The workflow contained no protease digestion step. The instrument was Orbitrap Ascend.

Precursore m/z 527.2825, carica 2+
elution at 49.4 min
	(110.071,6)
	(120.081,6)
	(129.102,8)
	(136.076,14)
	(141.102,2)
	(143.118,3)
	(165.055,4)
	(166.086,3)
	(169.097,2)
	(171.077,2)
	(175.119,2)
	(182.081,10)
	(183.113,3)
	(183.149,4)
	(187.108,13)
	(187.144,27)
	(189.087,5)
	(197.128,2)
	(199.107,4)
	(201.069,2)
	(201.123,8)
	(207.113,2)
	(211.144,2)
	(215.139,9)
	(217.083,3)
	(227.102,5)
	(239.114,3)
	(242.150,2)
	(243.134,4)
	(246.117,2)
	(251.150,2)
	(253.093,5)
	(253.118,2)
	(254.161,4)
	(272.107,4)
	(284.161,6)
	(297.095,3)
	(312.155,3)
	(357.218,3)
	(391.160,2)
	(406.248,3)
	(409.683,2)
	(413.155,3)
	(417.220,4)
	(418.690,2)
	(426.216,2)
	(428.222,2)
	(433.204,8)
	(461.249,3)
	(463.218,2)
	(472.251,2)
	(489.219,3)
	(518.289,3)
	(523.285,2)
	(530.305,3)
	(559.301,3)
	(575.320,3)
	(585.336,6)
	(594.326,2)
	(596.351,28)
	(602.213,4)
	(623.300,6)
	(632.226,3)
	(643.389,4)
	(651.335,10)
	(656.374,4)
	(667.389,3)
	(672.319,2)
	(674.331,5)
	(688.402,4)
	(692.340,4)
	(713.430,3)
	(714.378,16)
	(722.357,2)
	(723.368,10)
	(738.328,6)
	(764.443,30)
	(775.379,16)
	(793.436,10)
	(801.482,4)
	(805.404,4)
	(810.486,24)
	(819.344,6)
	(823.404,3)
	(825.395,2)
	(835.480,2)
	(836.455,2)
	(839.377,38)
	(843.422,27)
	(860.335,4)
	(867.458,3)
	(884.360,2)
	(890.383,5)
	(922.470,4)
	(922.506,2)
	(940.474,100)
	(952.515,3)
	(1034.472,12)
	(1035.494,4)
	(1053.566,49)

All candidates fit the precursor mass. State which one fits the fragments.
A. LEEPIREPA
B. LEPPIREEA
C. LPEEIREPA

C
Matched b and y ion counts: 6 for A, 4 for B and 8 for C.

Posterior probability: 99%
Ion assignments:
187.108 → y2
472.251 → y4
585.336 → y5
714.378 → y6
843.422 → y7
940.474 → y8
211.144 → b2
867.458 → b7
169.097 → y2-H2O
922.470 → y8-H2O
183.149 → a2